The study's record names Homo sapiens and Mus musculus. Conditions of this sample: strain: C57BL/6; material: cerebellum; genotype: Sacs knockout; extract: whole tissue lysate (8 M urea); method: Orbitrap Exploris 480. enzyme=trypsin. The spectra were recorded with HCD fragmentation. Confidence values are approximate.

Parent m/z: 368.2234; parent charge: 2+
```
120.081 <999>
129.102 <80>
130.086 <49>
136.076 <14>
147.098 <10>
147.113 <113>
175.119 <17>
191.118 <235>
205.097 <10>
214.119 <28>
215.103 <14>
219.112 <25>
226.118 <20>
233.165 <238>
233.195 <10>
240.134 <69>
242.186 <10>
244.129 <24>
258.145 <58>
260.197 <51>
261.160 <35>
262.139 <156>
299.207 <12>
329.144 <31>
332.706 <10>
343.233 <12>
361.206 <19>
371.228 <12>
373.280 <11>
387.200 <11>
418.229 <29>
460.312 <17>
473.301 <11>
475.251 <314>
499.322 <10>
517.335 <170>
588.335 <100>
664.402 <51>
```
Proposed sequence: AFGSLLK
Confidence: high, 99%
Modified residues: none; Theoretical neutral mass: 734.4327 Da; Share of listed intensity explained: 64%; Backbone bonds with an ion: 6 of 6; Observed mass: 734.432 Da; Order taken from the database: none
Explained peaks:
```
120.081 <999> = imm. F
129.102 <80> = y1-H2O
130.086 <49> = y1-NH3
136.076 <14> = ?
147.098 <10> = ?
147.113 <113> = y1
175.119 <17> = ?
191.118 <235> = a2
205.097 <10> = internal FG
214.119 <28> = ?
215.103 <14> = ?
219.112 <25> = b2
226.118 <20> = ?
233.165 <238> = ?
233.195 <10> = ?
240.134 <69> = internal GSL-H2O
242.186 <10> = y2-H2O
244.129 <24> = ?
258.145 <58> = internal GSL
260.197 <51> = y2
261.160 <35> = ?
262.139 <156> = ?
299.207 <12> = ?
329.144 <31> = ?
332.706 <10> = y6 2+
343.233 <12> = ?
361.206 <19> = ?
371.228 <12> = internal GSLL
373.280 <11> = y3
387.200 <11> = ?
418.229 <29> = ?
460.312 <17> = y4
473.301 <11> = ?
475.251 <314> = ?
499.322 <10> = y5-H2O
517.335 <170> = y5
588.335 <100> = ?
664.402 <51> = y6
```